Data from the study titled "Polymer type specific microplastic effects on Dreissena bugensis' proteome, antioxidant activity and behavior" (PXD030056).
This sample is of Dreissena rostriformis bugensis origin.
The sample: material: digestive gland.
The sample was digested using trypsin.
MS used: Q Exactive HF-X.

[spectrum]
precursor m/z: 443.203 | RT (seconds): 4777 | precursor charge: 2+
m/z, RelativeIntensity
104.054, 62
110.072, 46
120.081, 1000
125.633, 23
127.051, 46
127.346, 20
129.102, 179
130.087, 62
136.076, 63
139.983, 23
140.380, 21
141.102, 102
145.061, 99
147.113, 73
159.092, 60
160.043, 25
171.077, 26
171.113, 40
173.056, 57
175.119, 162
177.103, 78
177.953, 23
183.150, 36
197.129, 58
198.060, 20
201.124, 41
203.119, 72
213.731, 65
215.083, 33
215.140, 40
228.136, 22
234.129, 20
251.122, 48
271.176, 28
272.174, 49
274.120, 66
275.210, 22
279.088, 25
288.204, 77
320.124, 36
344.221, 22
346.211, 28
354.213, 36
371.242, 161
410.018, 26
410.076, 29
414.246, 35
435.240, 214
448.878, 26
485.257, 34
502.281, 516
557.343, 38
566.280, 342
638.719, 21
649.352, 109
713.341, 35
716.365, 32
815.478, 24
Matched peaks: y1 +R (175.12), y2 +L (288.20), y3 +M(ox) (435.24), y4 +M (566.28), b2 +DG (173.06), b3 +F (320.12), y2-NH3 (271.18), y3-CH4SO (371.24), y4-CH4SO (502.28), y5-CH4SO (649.35), a2 (145.06), imm(M) (104.05), imm(F) (120.08)
ID: DGFMM(ox)LR - very likely
Modifications: oxidation on M5
Chemical formula: C37H60N10O11S2
Explained intensity: 60%
Bonds covered: 5 of 6
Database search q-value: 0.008
Precursor neutral mass: 884.391 Da